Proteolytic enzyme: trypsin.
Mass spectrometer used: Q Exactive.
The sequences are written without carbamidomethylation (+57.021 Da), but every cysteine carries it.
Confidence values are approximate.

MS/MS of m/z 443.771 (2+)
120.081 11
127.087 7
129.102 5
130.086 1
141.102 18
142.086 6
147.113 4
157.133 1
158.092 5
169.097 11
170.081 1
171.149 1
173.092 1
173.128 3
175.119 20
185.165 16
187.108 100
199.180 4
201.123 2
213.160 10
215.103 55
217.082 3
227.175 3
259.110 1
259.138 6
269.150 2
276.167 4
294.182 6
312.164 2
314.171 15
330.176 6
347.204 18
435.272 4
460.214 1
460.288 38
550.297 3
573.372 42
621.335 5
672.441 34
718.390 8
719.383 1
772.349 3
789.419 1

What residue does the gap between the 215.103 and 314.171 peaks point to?
Gap 99.068: valine (V), residue mass 99.068.

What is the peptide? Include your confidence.
DVVLALTR - fairly confident, 90%; or DVVLLATR - doubtful, 10%
The order of two neighbouring residues is in doubt.

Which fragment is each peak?
- 187.108: a2
- 215.103: b2
- 573.372: y5
- 460.288: y4
- 672.441: y6
- 175.119: y1
- 185.165: internal VL-CO
- 314.171: b3
- 213.160: internal VL
- 259.138: y2-NH3
- 158.092: y1-NH3
- 276.167: y2

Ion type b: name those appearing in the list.
b2 and b3.

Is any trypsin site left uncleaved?
The peptide contains none.